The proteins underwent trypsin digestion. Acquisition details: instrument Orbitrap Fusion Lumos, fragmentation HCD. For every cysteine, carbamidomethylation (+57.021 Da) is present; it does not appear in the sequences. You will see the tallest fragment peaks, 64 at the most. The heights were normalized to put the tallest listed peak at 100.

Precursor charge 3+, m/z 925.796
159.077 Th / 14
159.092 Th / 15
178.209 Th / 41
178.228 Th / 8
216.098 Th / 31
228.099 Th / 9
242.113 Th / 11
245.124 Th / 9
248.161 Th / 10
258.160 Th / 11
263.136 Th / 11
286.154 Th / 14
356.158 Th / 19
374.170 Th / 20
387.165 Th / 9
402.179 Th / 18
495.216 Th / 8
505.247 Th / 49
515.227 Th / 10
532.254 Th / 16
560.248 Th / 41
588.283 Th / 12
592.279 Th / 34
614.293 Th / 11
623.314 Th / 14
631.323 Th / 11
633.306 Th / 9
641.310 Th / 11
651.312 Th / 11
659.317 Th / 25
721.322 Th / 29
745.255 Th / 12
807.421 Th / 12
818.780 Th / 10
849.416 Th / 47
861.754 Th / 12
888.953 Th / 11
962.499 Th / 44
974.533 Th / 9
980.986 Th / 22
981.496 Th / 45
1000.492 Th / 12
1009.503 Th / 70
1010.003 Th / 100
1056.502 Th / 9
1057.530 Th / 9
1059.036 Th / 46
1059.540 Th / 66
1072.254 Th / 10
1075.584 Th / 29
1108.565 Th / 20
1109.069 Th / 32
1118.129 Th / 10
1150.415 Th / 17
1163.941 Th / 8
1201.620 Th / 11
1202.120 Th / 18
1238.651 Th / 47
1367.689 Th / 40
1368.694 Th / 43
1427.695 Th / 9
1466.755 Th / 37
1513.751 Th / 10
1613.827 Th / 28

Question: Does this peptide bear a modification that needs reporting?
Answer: None to report.

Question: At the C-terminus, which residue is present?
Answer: K (lysine).

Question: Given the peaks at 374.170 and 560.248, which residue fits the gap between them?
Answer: Spacing 186.078 -> tryptophan (W), residue mass 186.079.

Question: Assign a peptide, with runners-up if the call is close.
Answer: ASSQWVVGPSYFVEYLIKESPCTK (confidence 0.99)

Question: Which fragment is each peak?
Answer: 248.161 y2, 505.247 y4, 592.279 y5, 721.322 y6, 849.416 y7, 962.499 y8, 1075.584 y9, 1238.651 y10, 1367.689 y11, 1466.755 y12, 1613.827 y13, 807.421 y13²⁺, 888.953 y14²⁺, 980.986 y16²⁺, 1009.503 y17²⁺, 1059.036 y18²⁺, 1108.565 y19²⁺, 1201.620 y20²⁺, 159.077 b2, 374.170 b4, 560.248 b5, 659.317 b6, 1000.492 y17-H2O²⁺, 228.099 b3-H2O, 356.158 b4-H2O, 641.310 b6-H2O, 981.496 b10-H2O, 532.254 a5, 631.323 a6, 216.098 int SQ, 242.113 int GPS, 258.160 int WV-CO, 286.154 int WV, 402.179 int SQW, 159.092 immonium W, 1010.003 y17²⁺ 13C, 1059.540 y18²⁺ 13C, 1109.069 y19²⁺ 13C, 1202.120 y20²⁺ 13C, 1368.694 y11 13C